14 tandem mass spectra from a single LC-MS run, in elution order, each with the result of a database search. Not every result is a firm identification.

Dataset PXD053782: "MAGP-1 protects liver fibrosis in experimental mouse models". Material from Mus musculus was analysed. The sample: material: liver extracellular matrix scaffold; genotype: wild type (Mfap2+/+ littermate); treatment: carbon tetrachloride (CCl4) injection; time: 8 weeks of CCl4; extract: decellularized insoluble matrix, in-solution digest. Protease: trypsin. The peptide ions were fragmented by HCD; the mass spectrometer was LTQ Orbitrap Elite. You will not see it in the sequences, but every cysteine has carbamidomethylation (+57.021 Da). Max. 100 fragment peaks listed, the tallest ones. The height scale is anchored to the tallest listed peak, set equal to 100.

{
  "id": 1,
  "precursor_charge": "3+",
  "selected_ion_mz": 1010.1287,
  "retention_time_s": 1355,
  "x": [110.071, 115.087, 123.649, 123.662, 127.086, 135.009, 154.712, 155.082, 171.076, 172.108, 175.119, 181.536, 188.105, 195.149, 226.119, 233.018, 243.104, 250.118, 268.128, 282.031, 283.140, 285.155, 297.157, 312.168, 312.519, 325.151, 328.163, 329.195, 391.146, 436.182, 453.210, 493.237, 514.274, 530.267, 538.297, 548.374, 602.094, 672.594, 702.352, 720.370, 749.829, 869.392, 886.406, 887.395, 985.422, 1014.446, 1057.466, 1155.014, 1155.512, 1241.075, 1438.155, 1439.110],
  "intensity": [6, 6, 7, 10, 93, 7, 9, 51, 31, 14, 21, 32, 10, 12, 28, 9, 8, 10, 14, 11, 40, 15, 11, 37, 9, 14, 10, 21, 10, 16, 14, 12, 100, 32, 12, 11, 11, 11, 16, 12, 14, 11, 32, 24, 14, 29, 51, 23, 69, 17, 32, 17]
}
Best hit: GPP[+15.9949]GPQGLP[+15.9949]GQPGTAGEP[+15.9949]GRDGNP[+15.9949]GSDGQPGR (15%) or GPP[+15.9949]GPQGLPGQP[+15.9949]GTAGEP[+15.9949]GRDGNP[+15.9949]GSDGQPGR (15%)
Too few site-determining ions to place the modification firmly.
Ions assigned for the first candidate:
ion	m/z
a2	127.09
b2	155.08
int P[+15.9949]G	171.08
y1	175.12
int PQ	226.12
b3-H2O	250.12
b3	268.13
int GPQ	283.14
a4	297.16
y3-NH3	312.17
b4	325.15
y3	329.20
int P[+15.9949]GPQG	453.21
y5	514.27
b8-H2O	702.35
b8	720.37
y15(2+)	749.83
y18-H2O(2+)	869.39
y9	886.41
y11	1057.47
y24(2+)	1155.01

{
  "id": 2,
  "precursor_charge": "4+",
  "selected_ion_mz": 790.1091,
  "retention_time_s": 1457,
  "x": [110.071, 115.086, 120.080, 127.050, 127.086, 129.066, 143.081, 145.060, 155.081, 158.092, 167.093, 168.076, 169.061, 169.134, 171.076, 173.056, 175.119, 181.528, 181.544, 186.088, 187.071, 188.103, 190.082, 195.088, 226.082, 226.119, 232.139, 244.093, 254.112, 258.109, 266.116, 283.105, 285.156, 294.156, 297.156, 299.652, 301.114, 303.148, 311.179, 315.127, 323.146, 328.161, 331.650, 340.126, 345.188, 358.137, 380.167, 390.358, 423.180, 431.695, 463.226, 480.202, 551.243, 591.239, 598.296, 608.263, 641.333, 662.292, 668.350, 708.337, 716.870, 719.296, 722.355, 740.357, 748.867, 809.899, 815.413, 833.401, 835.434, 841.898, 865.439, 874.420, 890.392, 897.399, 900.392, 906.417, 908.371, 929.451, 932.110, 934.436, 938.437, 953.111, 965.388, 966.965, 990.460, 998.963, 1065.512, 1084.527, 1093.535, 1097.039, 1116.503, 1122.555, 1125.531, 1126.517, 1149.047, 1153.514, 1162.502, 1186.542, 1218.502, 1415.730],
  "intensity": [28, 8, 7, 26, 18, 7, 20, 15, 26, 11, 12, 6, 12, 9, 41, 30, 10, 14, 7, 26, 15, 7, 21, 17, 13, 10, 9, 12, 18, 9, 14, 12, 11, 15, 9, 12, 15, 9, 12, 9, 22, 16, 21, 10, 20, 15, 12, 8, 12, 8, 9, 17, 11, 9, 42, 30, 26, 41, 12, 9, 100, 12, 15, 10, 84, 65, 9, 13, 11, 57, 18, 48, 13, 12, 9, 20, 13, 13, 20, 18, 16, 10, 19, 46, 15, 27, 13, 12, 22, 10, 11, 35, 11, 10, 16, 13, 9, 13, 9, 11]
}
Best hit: GDQGPMGHQGPVGQEGEPGRP[+15.9949]GSPGLP[+15.9949]GM[+15.9949]P[+15.9949]GR (30%) or GDQGPMGHQGPVGQEGEP[+15.9949]GRPGSPGLP[+15.9949]GM[+15.9949]P[+15.9949]GR (5%)
Too few site-determining ions to place the modification firmly.
Ions assigned for the first candidate:
ion	m/z
immonium H	110.07
a2	145.06
y1-NH3	158.09
b2	173.06
y1	175.12
y2	232.14
int P[+15.9949]GS	258.11
b3-H2O	283.11
int VGQ	285.16
y6-CH4SO(2+)	299.65
b3	301.11
int GQE	315.13
int GHQ	323.15
y3-NH3	328.16
y6(2+)	331.65
b4-H2O	340.13
y3	345.19
b4	358.14
int GHQG	380.17
int PMGH	423.18
int PMGHQ	551.24
y6-CH4SO	598.30
int PMGHQG	608.26
y6	662.29
y15-CH4SO(2+)	716.87
y15-NH3(2+)	740.36
y15(2+)	748.87
y17-CH4SO(2+)	809.90
y17(2+)	841.90
y18-CH4SO(2+)	874.42
y18(2+)	906.42
b9	908.37
y9	929.45
y29(3+)	953.11
b10	965.39
y20-CH4SO(2+)	966.97
y20(2+)	998.96
y23-CH4SO(2+)	1093.54
y12-CH4SO	1122.56
y23(2+)	1125.53
y12	1186.54

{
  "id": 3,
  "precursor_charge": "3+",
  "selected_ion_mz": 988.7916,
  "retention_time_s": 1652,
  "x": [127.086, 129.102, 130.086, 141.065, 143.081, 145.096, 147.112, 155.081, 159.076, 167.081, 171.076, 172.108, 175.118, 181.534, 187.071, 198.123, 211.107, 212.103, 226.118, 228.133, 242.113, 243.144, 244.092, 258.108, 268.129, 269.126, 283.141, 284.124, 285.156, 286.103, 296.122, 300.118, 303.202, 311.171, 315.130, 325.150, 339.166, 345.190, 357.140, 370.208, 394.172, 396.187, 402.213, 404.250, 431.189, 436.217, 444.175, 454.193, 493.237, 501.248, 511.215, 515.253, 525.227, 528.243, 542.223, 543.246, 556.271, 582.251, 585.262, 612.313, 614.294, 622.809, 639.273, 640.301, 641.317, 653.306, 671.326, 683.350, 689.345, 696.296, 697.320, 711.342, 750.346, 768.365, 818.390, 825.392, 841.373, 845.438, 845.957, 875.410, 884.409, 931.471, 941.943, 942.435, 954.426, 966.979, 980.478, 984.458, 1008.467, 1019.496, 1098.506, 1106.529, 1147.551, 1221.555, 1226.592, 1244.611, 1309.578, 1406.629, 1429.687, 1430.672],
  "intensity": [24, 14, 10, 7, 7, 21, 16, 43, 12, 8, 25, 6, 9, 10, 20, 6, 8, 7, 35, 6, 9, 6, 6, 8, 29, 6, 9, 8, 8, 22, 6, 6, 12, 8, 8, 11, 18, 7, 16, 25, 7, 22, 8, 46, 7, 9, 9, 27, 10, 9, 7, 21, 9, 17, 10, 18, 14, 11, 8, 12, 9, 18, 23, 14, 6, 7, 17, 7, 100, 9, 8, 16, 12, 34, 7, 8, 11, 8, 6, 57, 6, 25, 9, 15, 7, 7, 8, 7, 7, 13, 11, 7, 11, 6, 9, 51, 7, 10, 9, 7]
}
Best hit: GEAGPP[+15.9949]GPAGFAGPP[+15.9949]GADGQP[+15.9949]GAKGEP[+15.9949]GDTGVK (70%)
Ions assigned:
ion	m/z
y1-H2O	129.10
y1-NH3	130.09
y1	147.11
a2	159.08
b2	187.07
int AGP	226.12
int P[+15.9949]GA	242.11
int GAD	244.09
b3	258.11
int GPP[+15.9949]	268.13
int GPAG	283.14
int P[+15.9949]GD	286.10
int GEP[+15.9949]	300.12
y3	303.20
b4	315.13
int GPP[+15.9949]G	325.15
int AGPP[+15.9949]	339.17
int P[+15.9949]GAD	357.14
int P[+15.9949]GAK	370.21
b5-H2O	394.17
int P[+15.9949]GPAG	396.19
y4	404.25
int PP[+15.9949]GPA	436.22
int P[+15.9949]GDTG	444.18
int PP[+15.9949]GAD	454.19
int PP[+15.9949]GPAG	493.24
int PAGFAG	501.25
int PP[+15.9949]GADG	511.22
b6	525.23
int P[+15.9949]GADGQ	542.22
int P[+15.9949]GAKGE	556.27
b7	582.25
y13-NH3(2+)	614.29
y13(2+)	622.81
y7	689.35
b9	750.35
y8	818.39
y9	875.41
y19-H2O(2+)	884.41
y20(2+)	941.94
b11	954.43
y13-H2O	1226.59
y13	1244.61
y15	1429.69

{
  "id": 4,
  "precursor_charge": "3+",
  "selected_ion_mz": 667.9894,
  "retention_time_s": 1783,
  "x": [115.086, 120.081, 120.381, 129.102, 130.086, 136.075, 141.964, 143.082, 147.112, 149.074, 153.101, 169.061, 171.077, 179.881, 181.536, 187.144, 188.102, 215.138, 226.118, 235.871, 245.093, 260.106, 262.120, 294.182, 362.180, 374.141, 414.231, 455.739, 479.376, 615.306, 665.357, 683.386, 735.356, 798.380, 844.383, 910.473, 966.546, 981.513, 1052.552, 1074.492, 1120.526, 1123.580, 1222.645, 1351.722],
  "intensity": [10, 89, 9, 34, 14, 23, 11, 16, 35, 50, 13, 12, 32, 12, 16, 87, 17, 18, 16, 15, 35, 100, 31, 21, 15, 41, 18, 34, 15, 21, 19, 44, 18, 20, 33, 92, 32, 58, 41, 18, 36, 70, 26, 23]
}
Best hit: MQFPM[+15.9949]EVAAAP[+15.9949]GRP[+15.9949]GPP[+15.9949]GK (40%) or MQFP[+15.9949]MEVAAAP[+15.9949]GRP[+15.9949]GPP[+15.9949]GK (25%)
Too few site-determining ions to place the modification firmly.
Ions assigned for the first candidate:
ion	m/z
int AA-CO	115.09
immonium F	120.08
y1-H2O	129.10
y1-NH3	130.09
int AA	143.08
y1	147.11
int P[+15.9949]G	171.08
int PM[+15.9949]	245.09
b2	260.11
y4	414.23
y9(2+)	455.74
y9	910.47
y10	981.51
y11	1052.55
b10-H2O	1074.49
y12	1123.58
y13	1222.65

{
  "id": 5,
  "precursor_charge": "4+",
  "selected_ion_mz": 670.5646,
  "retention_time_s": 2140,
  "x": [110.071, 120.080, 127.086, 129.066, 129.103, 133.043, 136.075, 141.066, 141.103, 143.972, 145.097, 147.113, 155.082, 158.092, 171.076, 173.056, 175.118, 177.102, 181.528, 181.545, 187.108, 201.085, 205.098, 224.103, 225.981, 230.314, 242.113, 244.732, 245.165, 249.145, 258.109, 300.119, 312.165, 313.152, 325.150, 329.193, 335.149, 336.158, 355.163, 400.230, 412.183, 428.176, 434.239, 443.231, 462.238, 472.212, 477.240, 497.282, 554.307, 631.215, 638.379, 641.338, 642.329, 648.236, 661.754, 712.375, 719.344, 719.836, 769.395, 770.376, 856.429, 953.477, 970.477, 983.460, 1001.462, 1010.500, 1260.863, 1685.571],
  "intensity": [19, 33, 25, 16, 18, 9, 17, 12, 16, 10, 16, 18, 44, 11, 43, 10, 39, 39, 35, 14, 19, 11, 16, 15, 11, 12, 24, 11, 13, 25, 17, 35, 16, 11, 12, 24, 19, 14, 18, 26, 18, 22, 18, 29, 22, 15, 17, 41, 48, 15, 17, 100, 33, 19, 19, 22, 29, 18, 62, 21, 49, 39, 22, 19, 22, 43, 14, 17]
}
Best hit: GFSGLQGPP[+15.9949]GSPGSP[+15.9949]GEQGPSGASGPAGPR (60%) or GFSGLQGPP[+15.9949]GSP[+15.9949]GSPGEQGPSGASGPAGPR (10%)
Too few site-determining ions to place the modification firmly.
Ions assigned for the first candidate:
ion	m/z
immonium F	120.08
int GP-CO	127.09
int GA	129.07
int GP	155.08
y1-NH3	158.09
int P[+15.9949]G	171.08
y1	175.12
a2	177.10
b2	205.10
int GSP-H2O	224.10
int GSP	242.11
y5(2+)	249.15
int EQ	258.11
int P[+15.9949]GE	300.12
y3-NH3	312.17
int PSGA	313.15
int GPP[+15.9949]G	325.15
y3	329.19
int PP[+15.9949]GS	355.16
y4	400.23
int EQGP	412.18
int P[+15.9949]GEQ	428.18
a5	434.24
b5	462.24
y11(2+)	477.24
y5	497.28
y6	554.31
y7	641.34
y8	712.38
y16(2+)	719.34
y9	769.40
y10	856.43
y11	953.48
b11-H2O	983.46
b11	1001.46
y12	1010.50

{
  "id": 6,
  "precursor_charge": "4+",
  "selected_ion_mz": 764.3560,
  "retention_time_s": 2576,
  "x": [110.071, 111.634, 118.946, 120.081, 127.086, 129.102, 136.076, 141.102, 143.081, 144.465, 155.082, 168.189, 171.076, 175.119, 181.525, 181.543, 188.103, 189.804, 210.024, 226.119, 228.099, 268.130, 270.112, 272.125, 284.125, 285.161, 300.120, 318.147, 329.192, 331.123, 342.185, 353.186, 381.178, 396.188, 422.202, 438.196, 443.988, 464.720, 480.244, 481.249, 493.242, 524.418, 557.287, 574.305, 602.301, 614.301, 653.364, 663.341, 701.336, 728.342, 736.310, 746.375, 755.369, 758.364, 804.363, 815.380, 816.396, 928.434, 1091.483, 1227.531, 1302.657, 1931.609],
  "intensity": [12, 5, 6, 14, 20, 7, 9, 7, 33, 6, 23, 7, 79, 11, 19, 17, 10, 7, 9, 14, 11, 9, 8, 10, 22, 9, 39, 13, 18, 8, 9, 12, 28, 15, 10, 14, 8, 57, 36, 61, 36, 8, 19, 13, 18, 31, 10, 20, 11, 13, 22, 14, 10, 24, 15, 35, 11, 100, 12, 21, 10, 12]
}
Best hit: GLP[+15.9949]GPPGAP[+15.9949]GPQGFQGPPGEP[+15.9949]GEP[+15.9949]GGSGPMGPR (15%) or GLPGPP[+15.9949]GAP[+15.9949]GPQGFQGPPGEP[+15.9949]GEP[+15.9949]GGSGPMGPR (15%)
Too few site-determining ions to place the modification firmly.
Ions assigned for the first candidate:
ion	m/z
immonium F	120.08
y1	175.12
int PGA	226.12
int P[+15.9949]GG	228.10
int P[+15.9949]GP	268.13
int PGE	284.13
int GEP[+15.9949]	300.12
y3	329.19
int PPGE	381.18
int P[+15.9949]GPQ	396.19
int P[+15.9949]GPPG	422.20
y10(2+)	464.72
int P[+15.9949]GPPGA	493.24
y5	557.29
b7-H2O	574.31
y6	614.30
b8	663.34
y7	701.34
y8	758.36
y17(2+)	804.36
y9	815.38
y10	928.43
y13	1227.53

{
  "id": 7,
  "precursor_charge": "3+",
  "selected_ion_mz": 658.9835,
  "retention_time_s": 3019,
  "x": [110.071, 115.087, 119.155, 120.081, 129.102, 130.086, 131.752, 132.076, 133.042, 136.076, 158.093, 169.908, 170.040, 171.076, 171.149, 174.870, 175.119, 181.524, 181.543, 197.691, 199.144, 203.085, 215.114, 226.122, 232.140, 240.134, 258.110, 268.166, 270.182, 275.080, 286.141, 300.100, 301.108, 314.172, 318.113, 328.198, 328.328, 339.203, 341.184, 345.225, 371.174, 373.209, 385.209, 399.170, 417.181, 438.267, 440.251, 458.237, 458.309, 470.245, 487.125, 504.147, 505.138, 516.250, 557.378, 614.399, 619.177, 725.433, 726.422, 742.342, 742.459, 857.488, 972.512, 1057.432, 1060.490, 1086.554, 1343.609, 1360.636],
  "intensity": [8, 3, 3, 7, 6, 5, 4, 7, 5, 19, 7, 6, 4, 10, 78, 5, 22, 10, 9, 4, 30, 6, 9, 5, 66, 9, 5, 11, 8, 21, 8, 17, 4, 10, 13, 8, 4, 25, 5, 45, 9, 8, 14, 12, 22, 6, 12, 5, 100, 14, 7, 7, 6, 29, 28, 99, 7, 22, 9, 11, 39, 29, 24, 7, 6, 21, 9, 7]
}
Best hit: VVS[+27.9949]AMVNCNDDQGVLLGR (70%) or [+27.9949]-VVSAMVNCNDDQGVLLGR (15%)
Too few site-determining ions to place the modification firmly.
Source protein: Protein-glutamine gamma-glutamyltransferase 2 (Tgm2, P21981)
Ions assigned for the first candidate:
ion	m/z
immonium C(cam)	133.04
y1-NH3	158.09
a2	171.15
y1	175.12
b2	199.14
int AM	203.09
y2-NH3	215.11
y2	232.14
int GVL	270.18
int NC	275.08
int VS[+27.9949]A	286.14
int S[+27.9949]AM-H2O	300.10
b3	314.17
int S[+27.9949]AM	318.11
y3-NH3	328.20
y3	345.23
b4	385.21
int VS[+27.9949]AM	417.18
y4	458.31
int NCND	504.15
int CNDD	505.14
b5	516.25
y5	557.38
y6	614.40
y7-NH3	725.43
y7	742.46
y8	857.49
y9	972.51
y10	1086.55
y12-NH3	1343.61
y12	1360.64

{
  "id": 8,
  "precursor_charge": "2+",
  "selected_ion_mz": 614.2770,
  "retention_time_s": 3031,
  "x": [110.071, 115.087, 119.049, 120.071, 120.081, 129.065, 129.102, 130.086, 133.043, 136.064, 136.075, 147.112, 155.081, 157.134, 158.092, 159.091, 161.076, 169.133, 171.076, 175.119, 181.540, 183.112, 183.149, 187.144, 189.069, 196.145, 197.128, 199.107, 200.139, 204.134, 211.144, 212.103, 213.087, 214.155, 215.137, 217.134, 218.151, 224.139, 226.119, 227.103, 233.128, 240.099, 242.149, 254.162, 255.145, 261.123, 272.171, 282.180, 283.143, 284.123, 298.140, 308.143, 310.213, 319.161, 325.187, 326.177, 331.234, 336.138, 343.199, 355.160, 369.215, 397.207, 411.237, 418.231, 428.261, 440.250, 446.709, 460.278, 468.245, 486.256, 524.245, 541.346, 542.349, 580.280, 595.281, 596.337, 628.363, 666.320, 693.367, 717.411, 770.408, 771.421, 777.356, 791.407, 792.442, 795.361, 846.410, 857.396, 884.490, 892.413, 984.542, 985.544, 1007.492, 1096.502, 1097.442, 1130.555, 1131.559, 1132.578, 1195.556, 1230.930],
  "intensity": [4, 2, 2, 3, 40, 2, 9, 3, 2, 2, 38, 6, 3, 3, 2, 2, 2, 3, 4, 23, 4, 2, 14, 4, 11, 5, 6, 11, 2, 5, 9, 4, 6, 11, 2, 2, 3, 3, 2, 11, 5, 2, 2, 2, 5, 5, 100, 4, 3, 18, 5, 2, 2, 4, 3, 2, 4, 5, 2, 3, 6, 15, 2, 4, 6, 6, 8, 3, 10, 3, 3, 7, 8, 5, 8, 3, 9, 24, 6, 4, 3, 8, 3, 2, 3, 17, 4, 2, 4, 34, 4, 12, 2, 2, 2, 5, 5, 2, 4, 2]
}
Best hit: MGFPEAAS[+27.9949]SFR (45%) or MGFPEAASS[+27.9949]FR (45%)
Too few site-determining ions to place the modification firmly.
Source protein: Sterol carrier protein 2 (Scp2, P32020)
Ions assigned for the first candidate:
ion	m/z
immonium F	120.08
y1-NH3	158.09
a2	161.08
y1	175.12
b2	189.07
int PEA	298.14
a3	308.14
b3	336.14
y8(2+)	446.71
y4	524.25
y5	595.28
y6	666.32
y7-H2O	777.36
y7	795.36
y8	892.41
y10	1096.50

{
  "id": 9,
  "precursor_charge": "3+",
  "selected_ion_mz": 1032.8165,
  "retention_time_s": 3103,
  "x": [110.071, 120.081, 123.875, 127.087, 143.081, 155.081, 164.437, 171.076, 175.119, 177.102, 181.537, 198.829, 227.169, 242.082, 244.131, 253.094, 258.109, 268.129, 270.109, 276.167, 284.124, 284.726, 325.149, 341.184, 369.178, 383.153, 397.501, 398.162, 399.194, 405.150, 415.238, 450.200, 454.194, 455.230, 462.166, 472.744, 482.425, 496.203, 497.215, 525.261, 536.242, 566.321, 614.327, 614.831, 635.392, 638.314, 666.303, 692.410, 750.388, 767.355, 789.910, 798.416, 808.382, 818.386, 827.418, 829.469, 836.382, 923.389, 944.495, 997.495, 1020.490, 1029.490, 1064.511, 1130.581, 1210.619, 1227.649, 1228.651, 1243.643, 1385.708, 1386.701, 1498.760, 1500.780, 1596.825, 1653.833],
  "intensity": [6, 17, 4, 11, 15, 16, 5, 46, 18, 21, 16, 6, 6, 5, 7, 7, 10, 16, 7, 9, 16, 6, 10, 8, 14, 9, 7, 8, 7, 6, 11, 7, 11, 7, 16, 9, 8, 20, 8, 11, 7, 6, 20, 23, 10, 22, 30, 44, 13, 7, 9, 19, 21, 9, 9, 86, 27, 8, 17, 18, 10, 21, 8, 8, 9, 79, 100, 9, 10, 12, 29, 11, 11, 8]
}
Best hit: GFP[+15.9949]GP[+15.9949]P[+15.9949]GPDGLP[+15.9949]GSM[+15.9949]GPP[+15.9949]GTPSVDHGFLVTR (15%) or GFP[+15.9949]GPP[+15.9949]GP[+15.9949]DGLP[+15.9949]GSM[+15.9949]GPP[+15.9949]GTPSVDHGFLVTR (15%) or GFP[+15.9949]GP[+15.9949]P[+15.9949]GP[+15.9949]DGLP[+15.9949]GSMGPP[+15.9949]GTPSVDHGFLVTR (5%)
Too few site-determining ions to place the modification firmly.
Ions assigned for the first candidate:
ion	m/z
immonium H	110.07
immonium F	120.08
y1	175.12
a2	177.10
int P[+15.9949]GS	258.11
int P[+15.9949]GP	268.13
int GPD	270.11
y2	276.17
int P[+15.9949]GP[+15.9949]	284.12
int GPP[+15.9949]G	325.15
int GLP[+15.9949]G	341.18
int PP[+15.9949]GT	369.18
y7(2+)	415.24
int P[+15.9949]GP[+15.9949]P[+15.9949]G	454.19
int P[+15.9949]GSM[+15.9949]G	462.17
int P[+15.9949]P[+15.9949]GPD	496.20
y11(2+)	614.33
y11(2+) iso1	614.83
y5	635.39
y6	692.41
y15-NH3(2+)	789.91
y15(2+)	798.42
y7	829.47
y8	944.50
y20-NH3(2+)	1020.49
y10	1130.58
y11-NH3	1210.62
y11	1227.65
y11 iso1	1228.65
y13	1385.71
y13 iso1	1386.70
y14	1498.76

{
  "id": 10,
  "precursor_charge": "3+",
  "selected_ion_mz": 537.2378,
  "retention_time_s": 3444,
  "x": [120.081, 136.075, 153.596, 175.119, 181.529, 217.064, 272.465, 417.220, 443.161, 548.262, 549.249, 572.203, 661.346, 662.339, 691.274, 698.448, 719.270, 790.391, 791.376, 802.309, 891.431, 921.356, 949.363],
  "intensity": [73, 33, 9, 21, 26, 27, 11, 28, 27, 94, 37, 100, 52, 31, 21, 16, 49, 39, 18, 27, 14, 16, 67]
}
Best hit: M[+15.9949]S[-18.0106]PEEFTEIMNQR (75%) or M[+15.9949]SPE[-18.0106]EFTEIMNQR (5%)
Too few site-determining ions to place the modification firmly.
Source protein: Hydroxymethylglutaryl-CoA synthase, mitochondrial (Hmgcs2, P54869)
Ions assigned for the first candidate:
ion	m/z
immonium F	120.08
y1	175.12
b2	217.06
y3	417.22
b4	443.16
y4	548.26
b5	572.20
y5	661.35
a6	691.27
b6	719.27
y6	790.39
b7-H2O	802.31
y7	891.43
b8	949.36

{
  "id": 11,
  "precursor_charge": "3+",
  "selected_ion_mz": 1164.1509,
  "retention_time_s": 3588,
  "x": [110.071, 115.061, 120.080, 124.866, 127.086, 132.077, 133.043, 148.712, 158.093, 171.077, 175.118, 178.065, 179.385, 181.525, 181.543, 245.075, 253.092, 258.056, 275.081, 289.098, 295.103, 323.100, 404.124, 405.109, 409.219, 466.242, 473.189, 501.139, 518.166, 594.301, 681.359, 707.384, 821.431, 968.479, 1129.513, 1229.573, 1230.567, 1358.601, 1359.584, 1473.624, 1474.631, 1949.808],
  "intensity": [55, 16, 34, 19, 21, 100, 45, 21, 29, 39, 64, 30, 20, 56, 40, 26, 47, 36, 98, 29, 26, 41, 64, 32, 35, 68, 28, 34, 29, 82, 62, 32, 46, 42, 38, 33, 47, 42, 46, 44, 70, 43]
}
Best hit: NCQDIDECVTGIHNCSIN[+0.9840]ETCFNIQGSFR via the M+1 peak (85%)
Source protein: Fibulin-1 (Fbln1, Q08879)
Ions assigned:
ion	m/z
immonium H	110.07
immonium F	120.08
immonium C(cam)	133.04
y1-NH3	158.09
y1	175.12
int DE	245.08
b2-NH3	258.06
b2	275.08
int CQ	289.10
int CQD	404.12
int DEC	405.11
y3	409.22
y4	466.24
int DIDE	473.19
b4-NH3	501.14
b4	518.17
y5	594.30
y6	707.38
y7	821.43
y8	968.48
y10	1229.57
y10 iso1	1230.57
y11	1358.60
y12	1473.62
y12 iso1	1474.63

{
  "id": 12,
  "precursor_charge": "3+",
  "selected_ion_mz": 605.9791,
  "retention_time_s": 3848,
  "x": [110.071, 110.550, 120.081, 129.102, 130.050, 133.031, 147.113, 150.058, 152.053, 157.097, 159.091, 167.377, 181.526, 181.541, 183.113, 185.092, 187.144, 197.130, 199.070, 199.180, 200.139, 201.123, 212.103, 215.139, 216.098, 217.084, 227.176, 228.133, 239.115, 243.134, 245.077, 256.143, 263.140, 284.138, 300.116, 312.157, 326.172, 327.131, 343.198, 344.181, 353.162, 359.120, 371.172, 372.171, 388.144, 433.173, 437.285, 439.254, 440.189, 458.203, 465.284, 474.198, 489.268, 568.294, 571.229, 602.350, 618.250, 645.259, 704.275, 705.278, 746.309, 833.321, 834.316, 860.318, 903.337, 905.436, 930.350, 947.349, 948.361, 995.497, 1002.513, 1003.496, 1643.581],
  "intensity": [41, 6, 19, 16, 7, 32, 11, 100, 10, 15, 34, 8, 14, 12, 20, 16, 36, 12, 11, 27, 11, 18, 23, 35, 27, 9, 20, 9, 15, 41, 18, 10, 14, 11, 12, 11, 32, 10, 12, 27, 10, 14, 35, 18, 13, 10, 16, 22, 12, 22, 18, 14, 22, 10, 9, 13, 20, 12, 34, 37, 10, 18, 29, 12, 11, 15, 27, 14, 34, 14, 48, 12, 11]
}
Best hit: [+27.9949]-TITLEVEPSDTIENVK (25%) or TIT[+27.9949]LEVEPSDTIENVK (5%) or T[+27.9949]ITLEVEPSDTIENVK (5%)
Too few site-determining ions to place the modification firmly.
Ions assigned for the first candidate:
ion	m/z
y1-H2O	129.10
b1	130.05
y1	147.11
a2	215.14
b2	243.13
b3-H2O	326.17
y3-NH3	343.20
b3	344.18
b4-H2O	439.25
y4	489.27
b5-H2O	568.29
y5	602.35
y9	1002.51

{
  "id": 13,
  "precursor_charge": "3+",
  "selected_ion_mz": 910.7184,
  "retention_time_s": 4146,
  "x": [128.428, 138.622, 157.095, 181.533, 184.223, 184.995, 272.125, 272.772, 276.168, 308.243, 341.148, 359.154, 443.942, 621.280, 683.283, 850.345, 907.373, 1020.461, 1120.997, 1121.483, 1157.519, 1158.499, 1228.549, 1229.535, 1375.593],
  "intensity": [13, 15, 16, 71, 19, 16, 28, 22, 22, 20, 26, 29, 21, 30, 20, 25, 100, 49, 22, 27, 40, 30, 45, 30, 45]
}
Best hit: VGDSMSMGNDFDVFAHIGNDTS[+27.9949]ETR (30%) or VGDSMSMGNDFDVFAHIGNDT[+27.9949]SETR (5%)
Too few site-determining ions to place the modification firmly.
Ions assigned for the first candidate:
ion	m/z
b2	157.10
b3	272.13
y2	276.17
b4-H2O	341.15
b4	359.15
y5	621.28
y7	850.35
y8	907.37
y9	1020.46
y20(2+)	1121.00
y10	1157.52
y11	1228.55

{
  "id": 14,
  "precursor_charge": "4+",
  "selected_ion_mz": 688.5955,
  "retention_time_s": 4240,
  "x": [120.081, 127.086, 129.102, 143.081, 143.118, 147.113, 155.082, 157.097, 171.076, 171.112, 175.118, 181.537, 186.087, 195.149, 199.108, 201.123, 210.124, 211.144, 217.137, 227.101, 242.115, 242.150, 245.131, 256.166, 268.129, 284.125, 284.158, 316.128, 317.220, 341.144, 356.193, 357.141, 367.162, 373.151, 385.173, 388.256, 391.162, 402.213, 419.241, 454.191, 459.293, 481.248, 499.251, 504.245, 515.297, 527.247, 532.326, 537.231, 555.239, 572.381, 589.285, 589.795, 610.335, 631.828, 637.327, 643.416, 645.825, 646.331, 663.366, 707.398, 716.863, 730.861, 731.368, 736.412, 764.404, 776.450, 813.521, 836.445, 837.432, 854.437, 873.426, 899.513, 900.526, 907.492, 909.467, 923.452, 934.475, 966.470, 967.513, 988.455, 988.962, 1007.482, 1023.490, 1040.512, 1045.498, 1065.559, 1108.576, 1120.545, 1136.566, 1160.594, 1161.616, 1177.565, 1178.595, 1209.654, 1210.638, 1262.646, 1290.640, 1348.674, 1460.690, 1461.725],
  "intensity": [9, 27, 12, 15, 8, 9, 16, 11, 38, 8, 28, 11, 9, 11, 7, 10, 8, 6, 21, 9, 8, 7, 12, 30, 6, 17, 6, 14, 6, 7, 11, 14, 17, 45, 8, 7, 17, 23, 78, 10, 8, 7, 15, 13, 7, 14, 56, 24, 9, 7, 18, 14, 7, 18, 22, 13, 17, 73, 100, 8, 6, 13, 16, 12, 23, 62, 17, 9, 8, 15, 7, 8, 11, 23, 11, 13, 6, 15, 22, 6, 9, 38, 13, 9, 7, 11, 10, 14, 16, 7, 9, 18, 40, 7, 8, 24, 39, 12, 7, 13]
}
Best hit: GPP[+15.9949]GRP[+15.9949]GLP[+15.9949]GADGLP[+15.9949]GP[+15.9949]P[+15.9949]GTMLMLPFR (65%) or GP[+15.9949]PGRP[+15.9949]GLP[+15.9949]GADGLP[+15.9949]GP[+15.9949]P[+15.9949]GTMLMLPFR (5%)
Too few site-determining ions to place the modification firmly.
Ions assigned for the first candidate:
ion	m/z
immonium F	120.08
a2	127.09
int P[+15.9949]G-CO	143.08
int GL-CO	143.12
b2	155.08
int P[+15.9949]G	171.08
int GL	171.11
y1	175.12
int P[+15.9949]P[+15.9949]-CO	199.11
y3(2+)	210.12
int LP	211.14
int ML-CO	217.14
int P[+15.9949]P[+15.9949]	227.10
int P[+15.9949]GA	242.12
int ML	245.13
b3	268.13
int P[+15.9949]GP[+15.9949]	284.13
int P[+15.9949]GL	284.16
int GP[+15.9949]P[+15.9949]G	341.14
int P[+15.9949]GAD	357.14
int P[+15.9949]P[+15.9949]GT	385.17
y3-NH3	402.21
y3	419.24
int P[+15.9949]GP[+15.9949]P[+15.9949]G	454.19
b5	481.25
y4-NH3	515.30
int P[+15.9949]GADGL	527.25
y4	532.33
int P[+15.9949]GP[+15.9949]P[+15.9949]GT	555.24
b13(2+)	589.29
int P[+15.9949]GRP[+15.9949]GL	610.34
y11-H2O(2+)	637.33
b14(2+)	645.83
y11(2+)	646.33
y5	663.37
b16(2+)	730.86
y13(2+)	731.37
a8	736.41
b8	764.40
y6	776.45
y7	907.49
b10	934.48
b21(2+)	988.46
b21(2+) iso1	988.96
y9	1065.56
b12	1120.55
y10-H2O	1160.59
b13	1177.57
y10	1178.60
a14	1262.65
b14	1290.64
y12	1348.67
y13	1461.73